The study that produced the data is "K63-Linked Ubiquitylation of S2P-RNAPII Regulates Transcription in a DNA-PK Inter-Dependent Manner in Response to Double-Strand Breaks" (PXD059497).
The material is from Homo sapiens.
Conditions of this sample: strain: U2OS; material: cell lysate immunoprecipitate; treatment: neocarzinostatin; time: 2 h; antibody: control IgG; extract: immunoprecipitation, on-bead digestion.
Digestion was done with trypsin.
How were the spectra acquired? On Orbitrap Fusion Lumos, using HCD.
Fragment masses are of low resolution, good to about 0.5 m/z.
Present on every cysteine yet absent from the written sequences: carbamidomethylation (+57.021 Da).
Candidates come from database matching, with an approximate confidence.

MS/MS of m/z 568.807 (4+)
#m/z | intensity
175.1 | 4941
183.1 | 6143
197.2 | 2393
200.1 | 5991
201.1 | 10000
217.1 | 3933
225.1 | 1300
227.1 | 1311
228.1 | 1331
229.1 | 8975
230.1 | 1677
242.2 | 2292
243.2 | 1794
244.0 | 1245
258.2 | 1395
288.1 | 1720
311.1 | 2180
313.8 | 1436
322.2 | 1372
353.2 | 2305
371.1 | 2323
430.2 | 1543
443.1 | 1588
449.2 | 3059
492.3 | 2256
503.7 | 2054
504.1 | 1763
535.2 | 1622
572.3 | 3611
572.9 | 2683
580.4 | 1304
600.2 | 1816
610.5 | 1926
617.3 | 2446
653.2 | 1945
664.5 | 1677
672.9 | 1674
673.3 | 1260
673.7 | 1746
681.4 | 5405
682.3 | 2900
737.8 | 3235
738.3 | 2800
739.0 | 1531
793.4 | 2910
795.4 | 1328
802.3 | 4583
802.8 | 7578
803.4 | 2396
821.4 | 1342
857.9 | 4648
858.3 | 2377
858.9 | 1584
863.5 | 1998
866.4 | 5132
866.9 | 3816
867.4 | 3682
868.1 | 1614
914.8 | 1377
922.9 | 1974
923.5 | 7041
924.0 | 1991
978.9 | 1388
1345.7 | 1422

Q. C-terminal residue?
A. Arginine [R].

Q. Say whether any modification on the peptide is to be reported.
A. Modifications to report: none.

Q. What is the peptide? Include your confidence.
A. VEAQLQELQVKFNEGERVR
P(correct): 99%

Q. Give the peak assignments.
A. 175.1 = y1; 201.1 = a2; 229.1 = b2; 430.2 = y3; 503.7 = y8^2+; 617.3 = y10^2+; 681.4 = y11^2+; 737.8 = y12^2+; 802.8 = y13^2+; 857.9 = b15^2+; 866.4 = y14^2+; 923.5 = y15^2+

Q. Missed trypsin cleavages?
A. Uncut after K11 and R17; total 2.